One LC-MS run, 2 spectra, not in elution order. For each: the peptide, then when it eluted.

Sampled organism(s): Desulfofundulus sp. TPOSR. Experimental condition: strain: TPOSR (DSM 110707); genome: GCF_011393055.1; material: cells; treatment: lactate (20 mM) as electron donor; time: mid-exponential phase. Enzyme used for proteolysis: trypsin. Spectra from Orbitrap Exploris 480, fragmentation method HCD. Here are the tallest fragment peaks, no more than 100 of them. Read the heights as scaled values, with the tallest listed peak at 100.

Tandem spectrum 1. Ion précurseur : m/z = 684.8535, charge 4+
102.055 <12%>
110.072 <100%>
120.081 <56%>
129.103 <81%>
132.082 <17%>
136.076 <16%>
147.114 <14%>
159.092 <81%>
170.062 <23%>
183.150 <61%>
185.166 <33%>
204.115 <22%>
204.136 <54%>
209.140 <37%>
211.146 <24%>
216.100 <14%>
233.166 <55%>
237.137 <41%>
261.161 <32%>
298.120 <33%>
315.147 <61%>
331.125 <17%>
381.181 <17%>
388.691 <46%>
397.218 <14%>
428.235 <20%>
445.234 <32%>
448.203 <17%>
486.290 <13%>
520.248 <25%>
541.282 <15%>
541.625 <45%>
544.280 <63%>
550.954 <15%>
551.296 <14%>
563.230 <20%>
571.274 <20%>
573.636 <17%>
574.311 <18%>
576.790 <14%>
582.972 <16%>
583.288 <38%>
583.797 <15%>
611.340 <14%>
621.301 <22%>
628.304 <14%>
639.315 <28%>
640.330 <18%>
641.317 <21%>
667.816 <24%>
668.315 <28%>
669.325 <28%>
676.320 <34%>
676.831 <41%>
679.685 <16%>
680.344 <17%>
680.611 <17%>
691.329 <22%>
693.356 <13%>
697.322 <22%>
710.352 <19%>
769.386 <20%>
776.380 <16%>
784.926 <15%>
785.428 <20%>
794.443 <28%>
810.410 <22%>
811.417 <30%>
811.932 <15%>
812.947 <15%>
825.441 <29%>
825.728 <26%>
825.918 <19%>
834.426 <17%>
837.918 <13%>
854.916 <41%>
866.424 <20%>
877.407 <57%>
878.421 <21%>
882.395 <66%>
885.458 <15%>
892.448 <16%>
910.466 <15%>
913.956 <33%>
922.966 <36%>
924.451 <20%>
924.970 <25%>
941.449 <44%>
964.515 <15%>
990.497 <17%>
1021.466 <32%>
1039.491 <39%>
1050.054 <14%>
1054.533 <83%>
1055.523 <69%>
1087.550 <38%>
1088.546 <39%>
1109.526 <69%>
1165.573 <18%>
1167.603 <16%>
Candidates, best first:
1) HVDSTVHLFEKWGLPIWKDEN[Deamidated]GK - 98%
Interpreted peaks:
102.06,imm(E)
110.07,imm(H)
120.08,imm(F)
129.10,y1-H2O
147.11,y1
159.09,imm(W)
204.14,y2
209.14,a2
237.14,b2
388.69,b7^2
445.23,b8^2
448.20,y4
544.28,y9^2
563.23,y5
582.97,b15^3
583.29,b10^2
621.30,b6-H2O
639.32,b6
691.33,y6
776.38,b7
825.44,b14^2
877.41,y7
990.50,y8
1087.55,y9
1088.55,y9+i
1165.57,b10
RT (min): 36.0

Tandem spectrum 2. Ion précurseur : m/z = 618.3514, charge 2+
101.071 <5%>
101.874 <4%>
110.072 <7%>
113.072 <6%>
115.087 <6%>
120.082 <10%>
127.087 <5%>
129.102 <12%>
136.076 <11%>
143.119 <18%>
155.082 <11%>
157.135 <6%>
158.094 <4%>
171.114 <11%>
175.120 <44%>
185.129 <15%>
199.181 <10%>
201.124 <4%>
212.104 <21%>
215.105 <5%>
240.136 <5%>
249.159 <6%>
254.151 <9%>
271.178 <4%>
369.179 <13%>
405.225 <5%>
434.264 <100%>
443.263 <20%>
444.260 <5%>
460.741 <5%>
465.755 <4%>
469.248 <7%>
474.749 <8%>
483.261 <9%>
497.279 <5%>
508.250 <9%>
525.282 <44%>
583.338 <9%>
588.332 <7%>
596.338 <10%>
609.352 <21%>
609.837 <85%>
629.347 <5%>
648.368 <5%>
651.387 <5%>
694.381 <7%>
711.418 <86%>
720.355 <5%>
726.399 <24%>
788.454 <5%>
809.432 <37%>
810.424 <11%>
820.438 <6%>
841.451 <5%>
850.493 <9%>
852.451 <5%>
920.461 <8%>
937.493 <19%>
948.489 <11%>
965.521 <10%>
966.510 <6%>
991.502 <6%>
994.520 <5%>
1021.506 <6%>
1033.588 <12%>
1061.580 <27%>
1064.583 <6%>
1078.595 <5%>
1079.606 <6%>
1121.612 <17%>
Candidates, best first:
1) PGVDRPPTQLR - 99%
Interpreted peaks:
101.07,imm(Q)
127.09,a2
155.08,b2
158.09,y1-NH3
175.12,y1
215.11,int(VD)
254.15,b3
271.18,y2-NH3
369.18,b4
434.26,y7^2
474.75,b9^2
483.26,y8-NH3^2
508.25,b5-NH3
525.28,b5
609.84,parent-NH3^2
711.42,y6
820.44,b8
850.49,y7-NH3
948.49,b9
965.52,y8-NH3
1033.59,a10
1061.58,b10
1064.58,y9-NH3
1121.61,y10-NH3
RT (min): 31.8